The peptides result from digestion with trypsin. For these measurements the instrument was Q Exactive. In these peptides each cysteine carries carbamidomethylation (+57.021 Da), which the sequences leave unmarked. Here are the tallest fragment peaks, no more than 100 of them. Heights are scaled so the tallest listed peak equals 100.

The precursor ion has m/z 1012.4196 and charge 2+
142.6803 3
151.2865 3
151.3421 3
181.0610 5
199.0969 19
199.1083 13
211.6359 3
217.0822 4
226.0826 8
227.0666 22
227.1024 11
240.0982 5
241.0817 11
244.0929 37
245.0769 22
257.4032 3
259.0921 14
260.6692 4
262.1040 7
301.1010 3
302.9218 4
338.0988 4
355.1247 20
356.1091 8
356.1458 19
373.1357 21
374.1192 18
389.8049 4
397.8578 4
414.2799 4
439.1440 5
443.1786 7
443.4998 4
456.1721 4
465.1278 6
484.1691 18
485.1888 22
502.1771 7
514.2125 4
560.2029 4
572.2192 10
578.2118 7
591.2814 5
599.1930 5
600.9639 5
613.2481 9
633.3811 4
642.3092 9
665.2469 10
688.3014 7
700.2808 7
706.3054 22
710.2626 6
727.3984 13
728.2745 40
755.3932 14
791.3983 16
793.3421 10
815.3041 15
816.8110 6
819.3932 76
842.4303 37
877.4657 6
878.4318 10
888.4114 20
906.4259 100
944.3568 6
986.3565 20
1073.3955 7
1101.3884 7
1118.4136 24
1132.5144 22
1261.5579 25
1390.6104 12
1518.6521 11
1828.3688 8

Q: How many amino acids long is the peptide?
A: Residues: 17.

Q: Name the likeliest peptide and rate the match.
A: KLDSM[Oxidation]DISPEEEQDEEN (confidence 99%)

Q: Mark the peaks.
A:
m/z 906.4259: b8
m/z 819.3932: b7
m/z 728.2745: internal PEEEQD
m/z 244.0929: y2-H2O
m/z 842.4303: b8-CH4SO
m/z 1261.5579: b11
m/z 1118.4136: y9
m/z 706.3054: b6
m/z 1132.5144: b10
m/z 485.1888: internal PEEE
m/z 245.0769: y2-NH3
m/z 373.1357: y3-H2O
m/z 888.4114: b8-H2O
m/z 356.1458: internal PEE
m/z 374.1192: y3-NH3
m/z 791.3983: a7
m/z 259.0921: internal EE
m/z 755.3932: b7-CH4SO
m/z 199.1083: internal PE-CO
m/z 1390.6104: b12
m/z 241.0817: internal EE-H2O
m/z 227.1024: internal PE
m/z 1518.6521: b13
m/z 878.4318: a8
m/z 642.3092: b6-CH4SO
m/z 613.2481: internal PEEEQ
m/z 443.1786: internal SPEE
m/z 262.1040: y2
m/z 502.1771: internal EEQD
m/z 688.3014: b6-H2O
m/z 1101.3884: y9-NH3
m/z 465.1278: internal DSM[Oxidation]D
m/z 591.2814: b5

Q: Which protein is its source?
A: Ribosome-binding factor A (rbfA, A0A0B7H1K7, Treponema phagedenis), residues 109 to 125.

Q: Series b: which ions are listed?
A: b5, b6, b7, b8, b10, b11, b12 and b13.

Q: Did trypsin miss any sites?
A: 1 found, after K1.